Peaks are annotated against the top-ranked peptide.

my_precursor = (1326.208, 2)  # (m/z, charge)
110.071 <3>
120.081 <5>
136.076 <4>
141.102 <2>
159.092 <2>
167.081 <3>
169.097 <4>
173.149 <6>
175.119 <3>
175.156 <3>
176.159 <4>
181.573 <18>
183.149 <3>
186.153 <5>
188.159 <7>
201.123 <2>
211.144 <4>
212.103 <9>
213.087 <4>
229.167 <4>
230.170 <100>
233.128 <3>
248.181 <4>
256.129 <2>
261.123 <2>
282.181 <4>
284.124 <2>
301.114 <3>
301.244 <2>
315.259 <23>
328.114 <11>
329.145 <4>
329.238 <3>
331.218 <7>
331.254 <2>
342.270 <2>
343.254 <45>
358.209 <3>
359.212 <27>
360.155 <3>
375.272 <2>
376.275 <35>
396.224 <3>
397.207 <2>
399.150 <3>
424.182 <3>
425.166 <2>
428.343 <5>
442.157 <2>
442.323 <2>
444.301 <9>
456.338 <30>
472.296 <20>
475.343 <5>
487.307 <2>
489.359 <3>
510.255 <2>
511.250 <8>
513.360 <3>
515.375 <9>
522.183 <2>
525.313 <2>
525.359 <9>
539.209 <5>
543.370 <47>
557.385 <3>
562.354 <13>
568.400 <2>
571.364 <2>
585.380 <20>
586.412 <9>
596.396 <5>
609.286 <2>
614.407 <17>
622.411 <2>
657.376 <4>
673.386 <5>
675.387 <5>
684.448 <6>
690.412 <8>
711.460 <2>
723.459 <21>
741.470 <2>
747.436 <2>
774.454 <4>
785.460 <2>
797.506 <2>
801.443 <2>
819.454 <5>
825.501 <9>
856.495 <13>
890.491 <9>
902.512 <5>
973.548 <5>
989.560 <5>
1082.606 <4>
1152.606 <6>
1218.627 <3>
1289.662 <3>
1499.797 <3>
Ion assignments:
* 376.28 = y1 +K(tmt)
* 562.35 = y2 +W
* 690.41 = y3 +Q
* 819.45 = y4 +E
* 890.49 = y5 +A
* 989.56 = y6 +V
* 1218.63 = y8 +ND
* 1289.66 = y9 +A
* 1499.80 = y11 +PL
* 343.25 = b1 +(tmt)-L
* 456.34 = b2 +L
* 543.37 = b3 +S
* 614.41 = b4 +A
* 711.46 = b5 +P
* 825.50 = b6 +N
* 1152.61 = b9 +PDD
* 673.39 = y3-NH3
* 801.44 = y4-H2O
* 525.36 = b3-H2O
* 596.40 = b4-H2O
* 315.26 = a1
* 428.34 = a2
* 515.38 = a3
* 586.41 = a4
* 797.51 = a6
* 256.13 = int SAP
* 282.18 = int PLA
* 301.11 = int AND
* 328.11 = int PDD
* 329.15 = int NDV
* 396.22 = int PLAN
* 397.21 = int DPLA
* 424.18 = int PNPD
* 425.17 = int PDDP
* 442.16 = int NPDD
* 511.25 = int PLAND
* 539.21 = int PNPDD
* 609.29 = int PDDPLA
* 159.09 = imm. W
* 230.17 = intact tag
Putative peptide: (tmt)-LLSAPNPDDPLANDVAEQWK(tmt) (prob. 0.99)
PTMs: a TMT 6/10/11-plex tag on the N-terminus and a TMT 6/10/11-plex tag on K20
Chemical formula: C113[13C]8H189N27[15N]2O37
Monoisotopic mass: 2650.4008 Da
Explained intensity: 60%
Bond coverage: 15 of 19
Protein match: Ubiquitin-conjugating enzyme E2 N (Ube2n, P61089)
Protein's organism: Mus musculus
Observed mass: 2650.401 Da
Cleavage: one end was not made by the enzyme
Stretches of unproven order: P7-D9, P10-L11, N13-D14

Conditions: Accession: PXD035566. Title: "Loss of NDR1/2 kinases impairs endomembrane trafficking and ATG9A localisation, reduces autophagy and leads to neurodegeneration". The sample originates from Mus musculus. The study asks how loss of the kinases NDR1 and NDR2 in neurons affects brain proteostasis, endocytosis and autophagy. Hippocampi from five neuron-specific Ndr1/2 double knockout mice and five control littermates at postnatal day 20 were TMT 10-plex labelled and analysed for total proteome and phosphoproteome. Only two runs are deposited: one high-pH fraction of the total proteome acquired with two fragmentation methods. Recorded for this sample: strain: C57BL/6J background; material: hippocampus; time: postnatal day 20; extract: total proteome (phospho-enrichment flow-through), high-pH reversed-phase fraction; tmt mix: 5 control and 5 Ndr1/2 double knockout hippocampi; fraction: high-pH fraction 4. The digest was prepared with trypsin. The spectra come from Orbitrap Eclipse, and fragmentation was by HCD.